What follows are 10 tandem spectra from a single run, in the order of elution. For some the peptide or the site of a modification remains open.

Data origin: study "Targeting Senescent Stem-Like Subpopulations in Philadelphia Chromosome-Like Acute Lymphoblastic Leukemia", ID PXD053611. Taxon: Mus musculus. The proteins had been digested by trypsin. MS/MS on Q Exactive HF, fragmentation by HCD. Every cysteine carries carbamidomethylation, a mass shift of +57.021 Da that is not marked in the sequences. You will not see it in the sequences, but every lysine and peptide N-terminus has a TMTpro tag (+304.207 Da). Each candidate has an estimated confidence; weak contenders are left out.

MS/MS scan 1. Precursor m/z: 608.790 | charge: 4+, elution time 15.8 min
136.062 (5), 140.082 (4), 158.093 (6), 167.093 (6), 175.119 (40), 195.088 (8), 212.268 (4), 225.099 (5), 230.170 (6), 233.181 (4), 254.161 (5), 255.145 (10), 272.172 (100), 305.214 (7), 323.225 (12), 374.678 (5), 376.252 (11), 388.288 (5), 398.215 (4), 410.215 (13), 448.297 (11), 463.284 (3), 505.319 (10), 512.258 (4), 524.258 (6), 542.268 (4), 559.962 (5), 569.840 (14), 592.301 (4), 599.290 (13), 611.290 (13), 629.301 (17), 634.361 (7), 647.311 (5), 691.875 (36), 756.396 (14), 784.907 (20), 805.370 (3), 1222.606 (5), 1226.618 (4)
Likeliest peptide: ASKNEEDEGHSNSS[Phospho]PR [high]; ASKNEEDEGHSNS[Phospho]SPR [very low]
The doubt is over which residue is modified.
Mods: phosphorylation on S14; Theoretical neutral mass: 2431.1262 Da; Bonds covered: 11 of 15; Precursor neutral mass: 2431.131 Da
Explained peaks under the best match:
mz,ion
272.172,y2+
175.119,y1+
691.875,b7++
784.907,b9++
629.301,y6-H3PO4+
569.840,b5++
756.396,b8++
376.252,b1+
448.297,b3++
255.145,y2-NH3+
505.319,b4++
195.088,internal GH
305.214,tag ion
634.361,b6++
158.093,y1-NH3+
167.093,internal GH-CO
225.099,internal HS
254.161,y2-H2O+
542.268,y5-H3PO4+
463.284,b2+

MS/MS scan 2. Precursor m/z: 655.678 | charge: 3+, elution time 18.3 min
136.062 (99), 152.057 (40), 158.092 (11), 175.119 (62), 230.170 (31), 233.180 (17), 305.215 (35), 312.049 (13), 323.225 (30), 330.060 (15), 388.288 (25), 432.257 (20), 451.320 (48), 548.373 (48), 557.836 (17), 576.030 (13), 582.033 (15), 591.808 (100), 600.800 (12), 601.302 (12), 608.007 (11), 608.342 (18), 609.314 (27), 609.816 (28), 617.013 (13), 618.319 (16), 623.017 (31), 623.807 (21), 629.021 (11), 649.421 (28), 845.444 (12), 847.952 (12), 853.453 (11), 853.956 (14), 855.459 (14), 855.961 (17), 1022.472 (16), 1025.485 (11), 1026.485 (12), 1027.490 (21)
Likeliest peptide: GRRTS[Phospho]EEDTPK isolated at M+1 [very low]; GRRT[Phospho]SEEDTPK isolated at M+1 [very low]; GRRTSEEDT[Phospho]PK isolated at M+1 [very low]
The doubt is over which residue is modified.
Precursor neutral mass: 1964.012 Da (M+1 peak)
Explained peaks under the best match:
mz,ion
548.373,y2+
451.320,y1+
305.215,tag ion
609.816,b8-H3PO4++ isotope
649.421,y3+
609.314,b8-H3PO4++
601.302,b7++ isotope
600.800,b7++

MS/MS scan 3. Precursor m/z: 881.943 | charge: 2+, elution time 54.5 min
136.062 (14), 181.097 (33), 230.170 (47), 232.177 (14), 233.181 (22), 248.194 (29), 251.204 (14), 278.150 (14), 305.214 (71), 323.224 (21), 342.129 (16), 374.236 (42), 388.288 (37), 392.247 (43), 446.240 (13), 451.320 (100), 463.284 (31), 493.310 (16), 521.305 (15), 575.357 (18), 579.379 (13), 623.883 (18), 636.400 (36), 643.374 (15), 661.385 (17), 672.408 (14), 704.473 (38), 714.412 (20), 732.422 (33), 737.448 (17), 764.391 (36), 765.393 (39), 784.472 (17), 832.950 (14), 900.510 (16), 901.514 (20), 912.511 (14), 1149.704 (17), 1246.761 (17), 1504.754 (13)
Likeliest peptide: S[Phospho]FQDYTGQK isolated at M+1 [high]
Mods: phosphorylation on S1; Theoretical neutral mass: 1760.8632 Da; Bonds covered: 5 of 8; Precursor neutral mass: 1761.871 Da (M+1 peak)
Explained peaks:
mz,ion
451.320,y1+
305.214,tag ion
765.393,b4-H3PO4+ isotope
764.391,b4-H3PO4+
636.400,y3+
901.514,y5+ isotope
737.448,y4+
900.510,y5+
521.305,b2-H3PO4+
579.379,y2+

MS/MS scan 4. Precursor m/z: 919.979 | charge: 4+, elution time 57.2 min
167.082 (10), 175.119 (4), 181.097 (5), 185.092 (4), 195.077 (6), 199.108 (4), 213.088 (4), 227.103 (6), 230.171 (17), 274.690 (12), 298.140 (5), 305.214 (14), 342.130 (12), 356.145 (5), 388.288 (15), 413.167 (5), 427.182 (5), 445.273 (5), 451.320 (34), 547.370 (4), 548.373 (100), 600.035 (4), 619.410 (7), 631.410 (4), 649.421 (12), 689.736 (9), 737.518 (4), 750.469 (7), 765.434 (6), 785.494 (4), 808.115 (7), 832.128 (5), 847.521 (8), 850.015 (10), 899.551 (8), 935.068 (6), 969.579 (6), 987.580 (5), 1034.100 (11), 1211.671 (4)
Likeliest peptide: KSSPKEEVAS[Phospho]EPEEAAS[Phospho]PTTPK isolated at M+1 [very high]
Mods: phosphorylation on S10 and phosphorylation on S17; Theoretical neutral mass: 3674.8839 Da; Bonds covered: 10 of 21; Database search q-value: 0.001; Precursor neutral mass: 3675.887 Da (M+1 peak)
Explained peaks:
mz,ion
548.373,y2+
451.320,y1+
305.214,tag ion
274.690,y2++
649.421,y3+
1034.100,b11-H3PO4++
167.082,internal SP-H2O
850.015,b7++
899.551,b8++
847.521,y5+
750.469,y4+
935.068,b9++
227.103,internal EP
969.579,b10-H3PO4++
356.145,internal EPE
427.182,internal PEEA
181.097,internal PT-H2O
987.580,y7-H3PO4+
737.518,b1+
199.108,internal PT
600.035,b8+++
1211.671,b14-H3PO4++
785.494,b6++
631.410,y3-H2O+
185.092,internal SP

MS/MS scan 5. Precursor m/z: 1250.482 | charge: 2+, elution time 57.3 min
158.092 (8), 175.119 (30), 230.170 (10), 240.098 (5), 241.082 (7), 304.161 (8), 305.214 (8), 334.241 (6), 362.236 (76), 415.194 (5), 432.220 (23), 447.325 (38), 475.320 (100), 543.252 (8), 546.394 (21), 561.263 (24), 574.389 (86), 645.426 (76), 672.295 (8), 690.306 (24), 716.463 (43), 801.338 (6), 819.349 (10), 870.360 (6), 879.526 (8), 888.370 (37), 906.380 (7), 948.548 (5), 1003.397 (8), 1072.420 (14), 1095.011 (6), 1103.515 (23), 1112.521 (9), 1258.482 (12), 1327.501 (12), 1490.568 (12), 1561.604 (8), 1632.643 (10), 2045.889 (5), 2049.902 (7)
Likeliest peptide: GLVAAYS[Phospho]GES[Phospho]DS[Phospho]EEEQER [very high]
Mods: phosphorylation on S7, phosphorylation on S10 and phosphorylation on S12; Theoretical neutral mass: 2498.9453 Da; Bonds covered: 12 of 17; Precursor neutral mass: 2498.949 Da
Explained peaks:
mz,ion
475.320,b2+
574.389,b3+
362.236,b1+
645.426,b4+
716.463,b5+
447.325,a2+
888.370,y7-H3PO4+
175.119,y1+
561.263,y4+
690.306,y5+
432.220,y3+
546.394,a3+
819.349,y6+
305.214,tag ion
1003.397,y8-H3PO4+
304.161,y2+
543.252,y4-H2O+
672.295,y5-H2O+
879.526,b6+
158.092,y1-NH3+
334.241,a1+
801.338,y6-H2O+
948.548,b7-H3PO4+
415.194,y3-NH3+

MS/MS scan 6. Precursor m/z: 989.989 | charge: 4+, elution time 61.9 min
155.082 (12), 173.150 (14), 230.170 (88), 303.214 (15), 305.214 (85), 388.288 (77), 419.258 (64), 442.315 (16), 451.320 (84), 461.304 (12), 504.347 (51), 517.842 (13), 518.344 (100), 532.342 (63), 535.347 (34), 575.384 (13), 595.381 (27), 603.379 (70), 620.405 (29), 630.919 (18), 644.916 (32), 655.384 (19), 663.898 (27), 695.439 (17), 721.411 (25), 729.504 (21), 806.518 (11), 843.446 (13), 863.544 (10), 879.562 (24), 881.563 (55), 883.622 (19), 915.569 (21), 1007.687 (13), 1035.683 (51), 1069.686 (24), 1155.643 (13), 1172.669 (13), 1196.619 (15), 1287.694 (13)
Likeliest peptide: NLAKPGVTSTS[Phospho]DS[Phospho]EDEDDQEGEKK isolated at M+1 [very low]; NLAKPGVTS[Phospho]TS[Phospho]DSEDEDDQEGEKK isolated at M+1 [very low]; NLAKPGVTS[Phospho]TSDS[Phospho]EDEDDQEGEKK isolated at M+1 [very low]; NLAKPGVTST[Phospho]S[Phospho]DSEDEDDQEGEKK isolated at M+1 [very low]
The doubt is over which residue is modified.
Precursor neutral mass: 3955.927 Da (M+1 peak)
Explained peaks under the best match:
mz,ion
518.344,b4++
305.214,tag ion
451.320,y1+
603.379,b3+
419.258,b1+
532.342,b2+
1035.683,b4+
504.347,a2+
535.347,y4++
644.916,b7++
663.898,y6++
595.381,b6++
721.411,y7++
1069.686,y4+
883.622,y2+
655.384,y6-NH3++
695.439,b8++
442.315,y2++
1007.687,a4+
843.446,y9++
575.384,a3+
155.082,internal PG

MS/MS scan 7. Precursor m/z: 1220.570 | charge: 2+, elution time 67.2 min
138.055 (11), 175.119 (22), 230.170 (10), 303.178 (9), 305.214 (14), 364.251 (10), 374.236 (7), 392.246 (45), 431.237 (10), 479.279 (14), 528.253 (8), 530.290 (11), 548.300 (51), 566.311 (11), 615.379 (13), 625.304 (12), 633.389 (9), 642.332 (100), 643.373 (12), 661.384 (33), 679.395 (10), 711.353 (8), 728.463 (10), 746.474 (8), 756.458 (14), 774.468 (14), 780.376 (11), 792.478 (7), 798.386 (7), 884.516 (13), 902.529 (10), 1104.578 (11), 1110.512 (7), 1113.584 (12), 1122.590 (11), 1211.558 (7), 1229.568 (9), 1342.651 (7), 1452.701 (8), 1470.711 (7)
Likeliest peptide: SSS[Phospho]LIQLTSQNSS[Phospho]PNQQR isolated at M+1 [low]; SSSLIQLT[Phospho]SQNSS[Phospho]PNQQR isolated at M+1 [very low]; SSSLIQLTS[Phospho]QNSS[Phospho]PNQQR isolated at M+1 [very low]
The doubt is over which residue is modified.
Precursor neutral mass: 2439.125 Da (M+1 peak)
Explained peaks under the best match:
mz,ion
642.332,y5+
548.300,b3-H3PO4+
392.246,b1+
661.384,b4-H3PO4+
175.119,y1+
774.468,b5-H3PO4+
479.279,b2+
305.214,tag ion
625.304,y5-NH3+
1113.584,b7+
902.529,b6-H3PO4+
364.251,a1+
431.237,y3+
303.178,y2+
528.253,y4-NH3+
711.353,y6-H3PO4+
1211.558,p-NH3++
798.386,y7-H3PO4+

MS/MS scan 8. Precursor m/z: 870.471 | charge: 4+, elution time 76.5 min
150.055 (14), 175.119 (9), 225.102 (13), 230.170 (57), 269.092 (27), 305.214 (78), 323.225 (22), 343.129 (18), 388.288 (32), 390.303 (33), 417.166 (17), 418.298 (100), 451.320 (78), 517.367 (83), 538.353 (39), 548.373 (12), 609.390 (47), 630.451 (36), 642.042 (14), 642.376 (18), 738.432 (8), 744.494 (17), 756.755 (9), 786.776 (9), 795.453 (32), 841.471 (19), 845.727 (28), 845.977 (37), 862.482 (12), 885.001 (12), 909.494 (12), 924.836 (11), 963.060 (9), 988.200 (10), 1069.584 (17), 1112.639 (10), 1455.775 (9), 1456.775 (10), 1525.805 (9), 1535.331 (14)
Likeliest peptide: LVINGGNGT[Phospho]VEDRKPSELNGEASK isolated at M+2 [moderate]; LVINGGNGTVEDRKPS[Phospho]ELNGEASK isolated at M+2 [very low]; LVINGGNGT[Phospho]VEDRKPSELN[Deamidated]GEASK isolated at M+1 [very low]
Precursor neutral mass: 3477.855 Da (M+2 peak)
Explained peaks under the best match:
mz,ion
418.298,b1+
517.367,b2+
451.320,y1+
305.214,tag ion
609.390,y3+
538.353,y2+
630.451,b3+
390.303,a1+
795.453,y5+
642.376,y12+++ isotope
744.494,b4+
642.042,y12+++
909.494,y6+
1112.639,b9-H3PO4+
1456.775,b12-H3PO4+ isotope
1455.775,b12-H3PO4+
738.432,y4+

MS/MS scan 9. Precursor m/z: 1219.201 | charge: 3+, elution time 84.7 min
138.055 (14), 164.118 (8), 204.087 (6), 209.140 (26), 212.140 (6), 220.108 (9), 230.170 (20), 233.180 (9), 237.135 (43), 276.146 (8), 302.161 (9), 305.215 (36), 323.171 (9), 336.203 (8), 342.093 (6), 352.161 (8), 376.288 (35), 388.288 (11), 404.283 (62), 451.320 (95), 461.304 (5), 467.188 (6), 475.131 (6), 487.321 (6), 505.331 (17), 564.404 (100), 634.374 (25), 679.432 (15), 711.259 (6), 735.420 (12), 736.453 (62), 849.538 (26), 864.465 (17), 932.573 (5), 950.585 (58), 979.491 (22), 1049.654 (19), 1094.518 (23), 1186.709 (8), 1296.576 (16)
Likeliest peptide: VTETEDDSDSDS[Phospho]DDDEDDVHVTIGDIK isolated at M+1 [low]; VTETEDDSDS[Phospho]DSDDDEDDVHVTIGDIK isolated at M+1 [very low]
The doubt is over which residue is modified.
Precursor neutral mass: 3654.581 Da (M+1 peak)
Explained peaks under the best match:
mz,ion
564.404,y2+
451.320,y1+
736.453,y4+
404.283,b1+
950.585,y6+
237.135,internal VH
305.215,tag ion
376.288,a1+
209.140,internal VH-CO
849.538,y5+
634.374,b3+
1094.518,b7+
979.491,b6+
1049.654,y7+
505.331,b2+
864.465,b5+
1296.576,b9+
679.432,y3+
735.420,b4+
1186.709,y8+
336.203,internal VHV
352.161,internal DVH
475.131,internal DDDE
467.188,internal DDVH
487.321,b2-H2O+
932.573,y6-H2O+

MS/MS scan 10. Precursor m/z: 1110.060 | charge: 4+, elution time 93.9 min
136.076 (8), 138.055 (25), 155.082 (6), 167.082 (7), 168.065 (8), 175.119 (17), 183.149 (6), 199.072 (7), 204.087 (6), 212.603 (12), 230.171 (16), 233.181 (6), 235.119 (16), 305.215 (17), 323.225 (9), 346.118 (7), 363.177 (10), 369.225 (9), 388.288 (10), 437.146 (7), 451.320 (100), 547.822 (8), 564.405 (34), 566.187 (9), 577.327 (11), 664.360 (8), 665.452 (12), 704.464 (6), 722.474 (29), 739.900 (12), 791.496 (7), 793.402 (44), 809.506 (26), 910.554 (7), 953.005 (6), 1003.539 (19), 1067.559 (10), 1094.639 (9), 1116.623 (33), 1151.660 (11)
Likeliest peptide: SGGASEPLLPHQPSLETQLYCGQAEGGSEGPSTSGTLK isolated at M+1 [moderate]; SGGASEPLLPHQPSLETQLYCGQ[Deamidated]AEGGSEGPSTSGTLK [very low]
A deamidated peptide is hard to tell from a heavier isotope of the unmodified one.
Precursor neutral mass: 4436.211 Da (M+1 peak)
Explained peaks under the best match:
mz,ion
451.320,y1+
793.402,b6+
564.405,y2+
1116.623,b9+
722.474,y4+
809.506,y5+
1003.539,b8+
305.215,tag ion
235.119,internal PH
665.452,y3+
739.900,b12++
1151.660,y9+
577.327,b4+
1067.559,b18++
363.177,internal PHQ
1094.639,y8+
136.076,Imm-Y
664.360,b5+
547.822,y8++
346.118,internal CGQ
791.496,y5-H2O+
910.554,y6+
953.005,b16++
155.082,internal GP
704.464,y4-H2O+